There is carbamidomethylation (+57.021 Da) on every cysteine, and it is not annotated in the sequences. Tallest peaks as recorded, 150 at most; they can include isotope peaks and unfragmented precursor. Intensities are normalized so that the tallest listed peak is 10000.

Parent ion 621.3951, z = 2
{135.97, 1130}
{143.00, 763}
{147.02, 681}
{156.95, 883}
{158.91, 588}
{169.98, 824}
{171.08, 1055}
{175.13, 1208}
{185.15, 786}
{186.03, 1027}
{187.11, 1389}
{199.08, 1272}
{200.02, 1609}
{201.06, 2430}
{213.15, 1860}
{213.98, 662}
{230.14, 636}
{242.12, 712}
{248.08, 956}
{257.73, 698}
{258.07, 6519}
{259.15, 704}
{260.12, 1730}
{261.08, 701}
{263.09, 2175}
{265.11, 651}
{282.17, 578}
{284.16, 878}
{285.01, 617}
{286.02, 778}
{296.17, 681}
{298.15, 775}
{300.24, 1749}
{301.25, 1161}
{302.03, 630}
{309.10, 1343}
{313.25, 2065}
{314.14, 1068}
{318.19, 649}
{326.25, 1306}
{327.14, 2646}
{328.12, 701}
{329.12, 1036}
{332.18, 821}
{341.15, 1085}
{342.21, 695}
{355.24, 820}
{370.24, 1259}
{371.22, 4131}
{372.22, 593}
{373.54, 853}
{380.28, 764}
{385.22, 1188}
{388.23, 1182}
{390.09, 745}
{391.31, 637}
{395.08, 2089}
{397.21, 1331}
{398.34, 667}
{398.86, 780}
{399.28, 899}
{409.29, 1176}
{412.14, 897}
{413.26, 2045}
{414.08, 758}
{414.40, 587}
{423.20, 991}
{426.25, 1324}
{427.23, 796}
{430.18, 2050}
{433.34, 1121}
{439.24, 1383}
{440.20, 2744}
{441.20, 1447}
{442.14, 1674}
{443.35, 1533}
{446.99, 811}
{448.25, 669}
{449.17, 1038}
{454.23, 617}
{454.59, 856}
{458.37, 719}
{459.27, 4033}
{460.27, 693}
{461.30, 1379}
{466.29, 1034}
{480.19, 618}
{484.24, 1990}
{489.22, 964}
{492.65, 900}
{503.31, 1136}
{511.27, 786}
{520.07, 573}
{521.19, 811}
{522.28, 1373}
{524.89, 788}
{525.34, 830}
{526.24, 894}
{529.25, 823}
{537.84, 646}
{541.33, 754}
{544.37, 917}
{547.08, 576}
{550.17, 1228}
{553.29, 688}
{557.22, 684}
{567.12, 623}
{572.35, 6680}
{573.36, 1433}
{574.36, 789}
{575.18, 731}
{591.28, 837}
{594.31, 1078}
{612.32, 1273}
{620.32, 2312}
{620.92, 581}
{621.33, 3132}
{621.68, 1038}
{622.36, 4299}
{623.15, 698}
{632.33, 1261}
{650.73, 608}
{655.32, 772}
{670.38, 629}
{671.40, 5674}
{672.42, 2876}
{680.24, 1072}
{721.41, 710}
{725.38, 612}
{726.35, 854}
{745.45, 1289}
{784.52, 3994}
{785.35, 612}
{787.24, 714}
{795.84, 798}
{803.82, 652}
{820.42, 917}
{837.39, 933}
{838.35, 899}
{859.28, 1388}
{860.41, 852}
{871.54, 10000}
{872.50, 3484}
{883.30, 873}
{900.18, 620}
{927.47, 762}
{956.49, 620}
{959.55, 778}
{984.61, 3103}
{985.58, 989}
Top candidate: SGLLSIVLAQLK
Match confidence: firm, 99%
Not ruled out: none in contention
Error: +0.1 ppm | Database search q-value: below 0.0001 | From protein: Uncharacterized protein (Tery_4965, Q10V45) | Residues: 79-90 | Measured neutral mass: 1240.776 Da
Marked peaks: y1 147.02, a3 230.14, y2-H2O 242.12, b3 258.07, y2 260.12, y3-H2O 370.24, b4 371.22, b4 isotope 372.22, y3 388.23, b5-H2O 440.20, b5 458.37, y4 459.27, y4 isotope 460.27, b6-H2O 553.29, y5 572.35, y5 isotope 573.36, prec-H2O²⁺ 612.32, b7 670.38, y6 671.40, y6 isotope 672.42, y7 784.52, y7 isotope 785.35, y8 871.54, y8 isotope 872.50, y9 984.61, y9 isotope 985.58

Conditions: Sample organism: Trichodesmium erythraeum IMS101. Recorded for this sample: strain: IMS101. The digest was prepared with trypsin. These spectra were measured on Orbitrap Fusion. Fragment tolerance: 0.5 m/z.